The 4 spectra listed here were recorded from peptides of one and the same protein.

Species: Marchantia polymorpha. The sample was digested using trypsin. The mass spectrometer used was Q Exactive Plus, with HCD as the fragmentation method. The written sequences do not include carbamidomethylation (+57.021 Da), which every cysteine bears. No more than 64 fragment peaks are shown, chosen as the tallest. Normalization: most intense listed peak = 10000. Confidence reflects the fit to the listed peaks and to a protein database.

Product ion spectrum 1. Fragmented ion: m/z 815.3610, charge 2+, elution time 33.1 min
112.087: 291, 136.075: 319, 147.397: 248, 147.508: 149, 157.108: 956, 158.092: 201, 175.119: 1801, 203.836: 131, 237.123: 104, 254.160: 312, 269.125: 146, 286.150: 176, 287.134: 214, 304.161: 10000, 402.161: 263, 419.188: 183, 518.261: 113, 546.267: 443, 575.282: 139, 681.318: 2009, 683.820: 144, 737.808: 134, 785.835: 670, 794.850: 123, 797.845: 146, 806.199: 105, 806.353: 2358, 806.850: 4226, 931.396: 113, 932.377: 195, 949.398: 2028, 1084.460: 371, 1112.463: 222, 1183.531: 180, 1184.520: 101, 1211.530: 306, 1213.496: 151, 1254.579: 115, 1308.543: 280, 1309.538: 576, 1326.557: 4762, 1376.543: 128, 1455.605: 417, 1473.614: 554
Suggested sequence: RPYEGGSSDYVDER, 0.99
What each peak is:
| m/z | ion |
|---|---|
| 112.087 | immonium R-NH3 |
| 136.075 | immonium Y |
| 157.108 | y1-H2O |
| 158.092 | y1-NH3 |
| 175.119 | y1 |
| 254.160 | b2 |
| 286.150 | y2-H2O |
| 287.134 | y2-NH3 |
| 304.161 | y2 |
| 402.161 | y3-NH3 |
| 419.188 | y3 |
| 518.261 | y4 |
| 546.267 | b4 |
| 681.318 | y5 |
| 806.353 | parent-H2O++ |
| 806.850 | parent-NH3++ |
| 931.396 | b9-H2O |
| 932.377 | b9-NH3 |
| 949.398 | b9 |
| 1084.460 | y10 |
| 1112.463 | b10 |
| 1183.531 | a11 |
| 1211.530 | b11 |
| 1213.496 | y11 |
| 1308.543 | b12-H2O |
| 1309.538 | b12-NH3 |
| 1326.557 | b12 |
| 1455.605 | b13 |
| 1473.614 | y13 |

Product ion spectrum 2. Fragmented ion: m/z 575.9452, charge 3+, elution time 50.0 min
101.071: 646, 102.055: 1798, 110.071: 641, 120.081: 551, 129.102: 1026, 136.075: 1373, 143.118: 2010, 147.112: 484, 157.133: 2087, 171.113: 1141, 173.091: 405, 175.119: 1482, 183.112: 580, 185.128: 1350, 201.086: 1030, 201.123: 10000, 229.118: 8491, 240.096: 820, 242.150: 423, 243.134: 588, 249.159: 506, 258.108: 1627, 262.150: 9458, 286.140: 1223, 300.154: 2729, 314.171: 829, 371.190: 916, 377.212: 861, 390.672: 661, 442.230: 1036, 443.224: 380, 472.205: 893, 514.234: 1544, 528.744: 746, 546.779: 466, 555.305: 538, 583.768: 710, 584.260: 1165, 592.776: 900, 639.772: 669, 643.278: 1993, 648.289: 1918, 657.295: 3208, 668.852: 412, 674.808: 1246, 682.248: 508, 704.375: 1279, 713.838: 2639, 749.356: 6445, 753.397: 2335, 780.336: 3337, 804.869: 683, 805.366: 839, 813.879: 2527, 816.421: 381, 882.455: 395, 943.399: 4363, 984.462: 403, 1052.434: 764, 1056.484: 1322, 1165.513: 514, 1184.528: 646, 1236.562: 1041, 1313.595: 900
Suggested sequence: VEAIEQIYHEHDSR, 0.99
What each peak is:
| m/z | ion |
|---|---|
| 101.071 | immonium Q |
| 102.055 | immonium E |
| 110.071 | immonium H |
| 136.075 | immonium Y |
| 157.133 | internal-AI-CO |
| 173.091 | internal-EA-CO |
| 175.119 | y1 |
| 185.128 | internal-AI |
| 201.086 | internal-EA |
| 201.123 | a2 |
| 229.118 | b2 |
| 240.096 | internal-EQ-H2O |
| 242.150 | internal-QI |
| 243.134 | internal-IE |
| 258.108 | internal-EQ |
| 262.150 | y2 |
| 300.154 | b3 |
| 314.171 | internal-EAI |
| 371.190 | internal-IEQ |
| 390.672 | y6++ |
| 442.230 | internal-AIEQ |
| 472.205 | y7++ |
| 514.234 | y4 |
| 528.744 | y8++ |
| 583.768 | y9-H2O++ |
| 584.260 | y9-NH3++ |
| 592.776 | y9++ |
| 643.278 | y5 |
| 648.289 | y10-H2O++ |
| 657.295 | y10++ |
| 713.838 | y11++ |
| 749.356 | y12++ |
| 780.336 | y6 |
| 804.869 | y13-H2O++ |
| 805.366 | y13-NH3++ |
| 813.879 | y13++ |
| 943.399 | y7 |
| 1056.484 | y8 |
| 1313.595 | y10 |

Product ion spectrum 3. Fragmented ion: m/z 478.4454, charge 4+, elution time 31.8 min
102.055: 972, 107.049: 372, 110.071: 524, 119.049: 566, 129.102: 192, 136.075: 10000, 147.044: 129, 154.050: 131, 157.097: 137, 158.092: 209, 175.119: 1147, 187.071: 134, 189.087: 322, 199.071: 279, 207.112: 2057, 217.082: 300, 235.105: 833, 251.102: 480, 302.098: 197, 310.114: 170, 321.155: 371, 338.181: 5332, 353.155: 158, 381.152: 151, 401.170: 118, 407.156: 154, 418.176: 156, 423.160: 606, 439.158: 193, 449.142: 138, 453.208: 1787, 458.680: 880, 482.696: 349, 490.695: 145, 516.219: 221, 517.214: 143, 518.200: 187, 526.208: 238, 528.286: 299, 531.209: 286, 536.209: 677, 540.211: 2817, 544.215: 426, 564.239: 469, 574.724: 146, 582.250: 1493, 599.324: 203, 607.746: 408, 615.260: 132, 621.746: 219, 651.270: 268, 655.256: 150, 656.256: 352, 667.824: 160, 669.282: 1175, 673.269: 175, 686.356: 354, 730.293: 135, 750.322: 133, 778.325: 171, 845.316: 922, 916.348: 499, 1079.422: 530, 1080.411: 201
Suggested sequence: YAGDHPHGEDYSEDYR, 0.99
What each peak is:
| m/z | ion |
|---|---|
| 102.055 | immonium E |
| 110.071 | immonium H |
| 136.075 | immonium Y |
| 158.092 | y1-NH3 |
| 175.119 | y1 |
| 187.071 | internal-GE |
| 189.087 | internal-SE-CO |
| 199.071 | internal-SE-H2O |
| 207.112 | a2 |
| 217.082 | internal-SE |
| 235.105 | b2 |
| 251.102 | internal-YS |
| 302.098 | internal-GED |
| 310.114 | internal-GDH |
| 321.155 | y2-NH3 |
| 338.181 | y2 |
| 381.152 | internal-AGDH |
| 407.156 | b4 |
| 418.176 | b8++ |
| 439.158 | internal-HGED |
| 453.208 | y3 |
| 482.696 | b9++ |
| 516.219 | a5 |
| 526.208 | b5-H2O |
| 531.209 | b10-H2O++ |
| 536.209 | internal-PHGED |
| 540.211 | b10++ |
| 544.215 | b5 |
| 564.239 | y4-H2O |
| 582.250 | y4 |
| 621.746 | b11++ |
| 651.270 | y5-H2O |
| 656.256 | b12-H2O++ |
| 669.282 | y5 |
| 778.325 | b7 |
| 1079.422 | b10 |

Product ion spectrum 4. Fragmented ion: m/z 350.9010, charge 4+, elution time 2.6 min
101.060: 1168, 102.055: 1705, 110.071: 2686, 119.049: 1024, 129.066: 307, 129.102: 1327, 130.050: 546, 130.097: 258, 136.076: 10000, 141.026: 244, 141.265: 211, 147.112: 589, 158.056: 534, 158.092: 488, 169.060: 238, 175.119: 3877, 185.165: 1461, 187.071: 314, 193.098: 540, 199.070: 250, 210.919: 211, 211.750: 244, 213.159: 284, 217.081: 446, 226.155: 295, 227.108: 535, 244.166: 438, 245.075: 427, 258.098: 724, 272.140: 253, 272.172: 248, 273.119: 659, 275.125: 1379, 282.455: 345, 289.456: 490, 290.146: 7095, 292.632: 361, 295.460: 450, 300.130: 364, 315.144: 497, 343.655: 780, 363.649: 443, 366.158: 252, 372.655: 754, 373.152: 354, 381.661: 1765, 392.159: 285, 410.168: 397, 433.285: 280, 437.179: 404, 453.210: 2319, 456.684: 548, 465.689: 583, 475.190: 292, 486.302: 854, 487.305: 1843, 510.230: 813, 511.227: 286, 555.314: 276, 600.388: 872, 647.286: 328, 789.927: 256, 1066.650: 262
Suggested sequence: HHKDEDEGYDR, 0.99
What each peak is:
| m/z | ion |
|---|---|
| 102.055 | immonium E |
| 110.071 | immonium H |
| 136.076 | immonium Y |
| 158.092 | y1-NH3 |
| 169.060 | internal-EG-H2O |
| 175.119 | y1 |
| 187.071 | internal-EG |
| 217.081 | internal-DE-CO |
| 227.108 | y3++ |
| 245.075 | internal-DE |
| 273.119 | y2-NH3 |
| 275.125 | b2 |
| 290.146 | y2 |
| 315.144 | b5-H2O++ |
| 372.655 | b6-H2O++ |
| 373.152 | b6-NH3++ |
| 381.661 | b6++ |
| 437.179 | b7-H2O++ |
| 453.210 | y3 |
| 465.689 | b8-H2O++ |
| 510.230 | y4 |
| 647.286 | b5 |

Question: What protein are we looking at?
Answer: Uncharacterized protein (AXG93_203s1140, A0A176VIS7).

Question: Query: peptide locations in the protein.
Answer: HHKDEDEGYDR (11-21), VEAIEQIYHEHDSR (80-93), YAGDHPHGEDYSEDYR (187-202), RPYEGGSSDYVDER (298-311).

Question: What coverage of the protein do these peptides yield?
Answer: 55 of its 315 residues (17%).